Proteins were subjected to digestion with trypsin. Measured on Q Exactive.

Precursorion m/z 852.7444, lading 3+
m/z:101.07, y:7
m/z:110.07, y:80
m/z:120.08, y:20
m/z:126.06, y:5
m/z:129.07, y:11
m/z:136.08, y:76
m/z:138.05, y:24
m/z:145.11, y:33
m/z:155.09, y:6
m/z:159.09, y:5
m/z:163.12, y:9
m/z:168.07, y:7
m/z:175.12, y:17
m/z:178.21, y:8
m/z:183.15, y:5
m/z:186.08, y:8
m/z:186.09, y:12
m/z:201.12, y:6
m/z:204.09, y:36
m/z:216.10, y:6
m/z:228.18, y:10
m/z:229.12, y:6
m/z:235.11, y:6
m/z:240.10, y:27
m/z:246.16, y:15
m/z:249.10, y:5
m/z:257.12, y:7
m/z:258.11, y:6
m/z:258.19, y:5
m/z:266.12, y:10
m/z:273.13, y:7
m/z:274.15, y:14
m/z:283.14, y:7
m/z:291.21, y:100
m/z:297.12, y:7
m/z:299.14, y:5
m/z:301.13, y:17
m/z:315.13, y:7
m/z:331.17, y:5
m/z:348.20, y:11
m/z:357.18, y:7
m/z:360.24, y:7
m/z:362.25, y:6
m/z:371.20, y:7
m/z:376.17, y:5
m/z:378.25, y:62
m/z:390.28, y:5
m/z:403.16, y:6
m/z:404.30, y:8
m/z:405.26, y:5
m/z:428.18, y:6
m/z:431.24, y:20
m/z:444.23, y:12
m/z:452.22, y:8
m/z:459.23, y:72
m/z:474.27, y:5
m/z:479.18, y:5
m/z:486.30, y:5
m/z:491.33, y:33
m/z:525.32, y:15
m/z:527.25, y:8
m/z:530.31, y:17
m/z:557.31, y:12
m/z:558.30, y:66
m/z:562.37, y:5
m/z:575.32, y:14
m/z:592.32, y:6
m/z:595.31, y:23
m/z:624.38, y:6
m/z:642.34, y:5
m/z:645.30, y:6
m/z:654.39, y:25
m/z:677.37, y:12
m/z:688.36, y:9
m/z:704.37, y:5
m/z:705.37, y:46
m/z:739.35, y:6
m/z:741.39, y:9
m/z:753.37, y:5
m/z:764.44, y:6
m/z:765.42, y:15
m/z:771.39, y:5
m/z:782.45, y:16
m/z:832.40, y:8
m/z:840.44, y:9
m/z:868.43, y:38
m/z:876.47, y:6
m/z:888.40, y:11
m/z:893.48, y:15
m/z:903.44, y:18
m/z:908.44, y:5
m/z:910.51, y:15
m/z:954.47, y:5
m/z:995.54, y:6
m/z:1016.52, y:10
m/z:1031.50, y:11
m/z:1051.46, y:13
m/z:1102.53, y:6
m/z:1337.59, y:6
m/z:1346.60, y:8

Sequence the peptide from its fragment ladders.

Given a precursor m/z of 852.7444 and a charge of 3+, the neutral mass equals 2555.211 Da.

y ladder as read from the C-terminus, with water plus a proton (19.018) as the base:
y1 291.21: +272.19 = K(+144.10)
y2 378.25: +87.04 = S
y3 491.33: +113.08 = L/I
y4 654.39: +163.06 = Y
y5 782.45: +128.06 = Q
y6 910.51: +128.06 = Q
Beyond the last y ion, up to the whole peptide (MH+): 1645.71 = a stretch that the mass alone does not identify

b ions: N-terminus first, starting mass one proton (1.007):
b1 274.15: +273.14 = E with the terminal +144.10
b2 331.17: +57.02 = G
b3 459.23: +128.06 = Q
b4 558.30: +99.07 = V
b5 705.37: +147.07 = F
b6 868.43: +163.06 = Y
b7 1031.50: +163.07 = Y
b8 1102.53: +71.03 = A
b10 1346.60: +244.07 = maybe D + E, or M(+15.99) + P; order not shown

Joining the ladders at b 1346.60 and y 910.51: 300.12 = maybe H + Y, or N + W; order not shown

These steps get as far as [iTRAQ4plex]-EGQVFYYA[gap 244.07][gap 300.12]QQYLSK[iTRAQ4plex], leaving the gaps open. L is written for L/I.

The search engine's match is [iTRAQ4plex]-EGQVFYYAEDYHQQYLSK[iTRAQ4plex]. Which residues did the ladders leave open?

ED accounts for the 244.07 gap (calc. 244.070).
YH accounts for the 300.12 gap (calc. 300.122).
The whole peptide comes to 2555.221 Da, against 2555.211 measured.

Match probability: 99%
Fragment assignments: 101.07 (Q immonium), 110.07 (H immonium), 120.08 (F immonium), 136.08 (Y immonium), 145.11 (tag ion), 186.09 (internal-GQ), 201.12 (internal-LS), 235.11 (internal-YA), 246.16 (a(1)+), 257.12 (internal-QQ), 266.12 (internal-HQ), 273.13 (internal-YH-CO), 274.15 (b(1)+), 291.21 (y(1)+), 301.13 (internal-YH), 331.17 (b(2)+), 360.24 (y(2)-H2O+), 378.25 (y(2)+), 431.24 (a(3)+), 459.23 (b(3)+), 479.18 (internal-YAED), 491.33 (y(3)+), 530.31 (a(4)+), 558.30 (b(4)+), 654.39 (y(4)+), 677.37 (a(5)+), 705.37 (b(5)+), 764.44 (y(5)-H2O+), 765.42 (y(5)-NH3+), 782.45 (y(5)+), 840.44 (a(6)+), 868.43 (b(6)+), 893.48 (y(6)-NH3+), 910.51 (y(6)+), 1031.50 (b(7)+), 1102.53 (b(8)+), 1346.60 (b(10)+)